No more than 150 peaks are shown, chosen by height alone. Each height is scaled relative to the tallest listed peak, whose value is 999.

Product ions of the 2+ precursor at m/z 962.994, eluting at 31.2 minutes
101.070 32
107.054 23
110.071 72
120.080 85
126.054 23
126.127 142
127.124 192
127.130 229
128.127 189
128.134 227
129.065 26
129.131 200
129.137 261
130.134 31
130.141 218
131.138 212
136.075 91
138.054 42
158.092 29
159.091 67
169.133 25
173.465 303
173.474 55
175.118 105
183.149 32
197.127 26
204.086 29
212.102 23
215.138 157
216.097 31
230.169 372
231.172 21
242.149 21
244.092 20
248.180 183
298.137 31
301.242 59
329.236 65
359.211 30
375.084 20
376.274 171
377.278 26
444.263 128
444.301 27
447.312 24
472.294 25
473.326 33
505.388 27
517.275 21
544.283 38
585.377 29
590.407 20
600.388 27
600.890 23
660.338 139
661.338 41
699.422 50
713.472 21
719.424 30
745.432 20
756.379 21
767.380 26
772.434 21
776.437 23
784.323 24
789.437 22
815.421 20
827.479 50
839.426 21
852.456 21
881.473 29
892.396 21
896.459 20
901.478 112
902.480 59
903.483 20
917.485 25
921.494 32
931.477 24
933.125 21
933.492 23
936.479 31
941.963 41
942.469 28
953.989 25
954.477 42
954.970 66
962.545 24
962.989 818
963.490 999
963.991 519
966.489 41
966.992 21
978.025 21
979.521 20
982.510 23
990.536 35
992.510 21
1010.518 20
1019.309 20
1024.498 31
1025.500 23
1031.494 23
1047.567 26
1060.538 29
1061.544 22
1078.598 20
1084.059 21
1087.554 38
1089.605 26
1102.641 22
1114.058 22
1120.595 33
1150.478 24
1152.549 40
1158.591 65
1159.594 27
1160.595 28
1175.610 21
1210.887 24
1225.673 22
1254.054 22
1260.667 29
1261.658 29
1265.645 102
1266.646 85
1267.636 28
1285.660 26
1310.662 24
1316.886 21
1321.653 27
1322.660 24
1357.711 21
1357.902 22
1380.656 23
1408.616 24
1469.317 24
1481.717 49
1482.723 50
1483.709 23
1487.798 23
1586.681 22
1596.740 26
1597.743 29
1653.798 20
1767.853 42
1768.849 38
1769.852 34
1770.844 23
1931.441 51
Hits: {"[+229.1629]-VDTDLQWAYLC[+57.0215]GVR": "99%"}
Calculated monoisotopic mass: 1923.9716 Da | Explained intensity: 65% | Backbone bonds with an ion: 10 of 13 | Observed mass: 1923.973 Da | Termini: one end was not made by the enzyme
Annotated peaks:
  175.118 y1
  767.380 y6
  1024.498 y8
  1152.549 y9
  1265.645 y10
  1380.656 y11
  1481.717 y12
  1596.740 y13
  329.236 b1
  444.263 b2
  660.338 b4
  901.478 b6
  1087.554 b7
  1158.591 b8
  1321.653 b9
  158.092 y1-NH3
  301.242 a1
  953.989 prec-H2O(2+)
  954.477 prec-NH3(2+)
  962.989 prec(2+)
  101.070 immonium Q
  136.075 immonium Y
  159.091 immonium W
  230.169 tag ion
  126.127 reporter
  127.124 reporter
  127.130 reporter
  128.127 reporter
  128.134 reporter
  129.131 reporter
  129.137 reporter
  130.134 reporter
  130.141 reporter
  131.138 reporter
  231.172 tag ion M+1
  661.338 b4 M+1
  902.480 b6 M+1
  903.483 b6 M+2
  954.970 prec-NH3(2+) M+1
  963.490 prec(2+) M+1
  963.991 prec(2+) M+2
  1025.500 y8 M+1
  1159.594 b8 M+1
  1160.595 b8 M+2
  1266.646 y10 M+1
  1322.660 b9 M+1
  1482.723 y12 M+1
  1597.743 y13 M+1

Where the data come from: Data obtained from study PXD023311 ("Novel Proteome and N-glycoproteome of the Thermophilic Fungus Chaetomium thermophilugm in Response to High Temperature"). The sample was taken from Thermochaetoides thermophila. Recorded for this sample: strain: CGMCC 3.17990; material: mycelium; medium: CCM medium; time: 3 days growth; temperature: 30, 50 and 55 °C mixed in one TMT set; fraction: 8. The protein sample was treated with trypsin for digestion. These are HCD spectra acquired on Q Exactive Plus.